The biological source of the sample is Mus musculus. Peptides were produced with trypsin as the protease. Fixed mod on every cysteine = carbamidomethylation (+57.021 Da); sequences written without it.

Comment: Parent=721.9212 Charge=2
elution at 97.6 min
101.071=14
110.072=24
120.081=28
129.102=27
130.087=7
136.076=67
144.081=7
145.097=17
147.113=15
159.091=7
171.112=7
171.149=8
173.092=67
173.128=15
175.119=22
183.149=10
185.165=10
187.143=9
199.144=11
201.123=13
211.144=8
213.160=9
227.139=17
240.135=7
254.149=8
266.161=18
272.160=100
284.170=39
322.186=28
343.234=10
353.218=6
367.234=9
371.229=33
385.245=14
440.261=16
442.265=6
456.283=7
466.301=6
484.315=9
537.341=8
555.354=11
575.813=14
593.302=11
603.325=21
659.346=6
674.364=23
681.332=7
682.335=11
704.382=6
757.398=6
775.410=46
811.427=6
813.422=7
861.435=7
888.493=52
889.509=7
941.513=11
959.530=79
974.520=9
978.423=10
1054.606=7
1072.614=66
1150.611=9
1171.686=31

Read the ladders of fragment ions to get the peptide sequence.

The precursor, m/z 721.9212 with charge state 2+, has neutral mass 1441.828 Da.

Starting from water plus a proton (19.018), the y series reads from the C-terminus:
y1 147.113: +128.095 = K
y2 284.170: +137.057 = H
y? 440.261: +156.091 = a mass that would fit R, or G + V
y? 603.325: +163.064 = Y
y? 674.364: +71.039 = A
y? 775.410: +101.046 = T
y? 888.493: +113.083 = L/I
y? 959.530: +71.037 = A
y? 1072.614: +113.084 = L/I
y? 1171.686: +99.072 = V
Spacing between the final y ion and MH+: 271.15 = an unresolved gap

Take a proton (1.007) as the start and read the b series from the N-terminus:
b2 173.092: +172.085 = a mass that would fit A + T
b3 272.160: +99.068 = V
b4 371.229: +99.069 = V
b5 484.315: +113.086 = L/I
b6 555.354: +71.039 = A

What the steps support is (172.085 Da)VVLALTAY(156.091 Da)HK; they leave the rest open. I and L are not distinguished.

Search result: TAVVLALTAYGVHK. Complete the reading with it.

The gap of 172.085 is TA, calculated 172.085.
The gap of 156.091 is GV, calculated 156.090.
Calculated mass 1441.829 Da; observed 1441.828 Da.

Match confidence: secure, 99%
Fragment assignments:
272.16 → b3
959.53 → y9
173.09 → b2
136.08 → imm Y
1072.61 → y10
888.49 → y8
775.41 → y7
284.17 → y2
371.23 → b4
1171.69 → y11
129.10 → y1-H2O
110.07 → imm H
674.36 → y6
603.33 → y5
266.16 → y2-H2O
145.10 → a2
440.26 → y4
147.11 → y1
199.14 → internal-VV
555.35 → b6
941.51 → y9-H2O
185.17 → internal-VL-CO
343.23 → a4
213.16 → internal-VL
484.32 → b5
171.15 → internal-VV-CO
537.34 → b6-H2O
254.15 → b3-H2O
130.09 → y1-NH3
1054.61 → y10-H2O
171.11 → internal-AV
466.30 → b5-H2O
353.22 → b4-H2O
757.40 → y7-H2O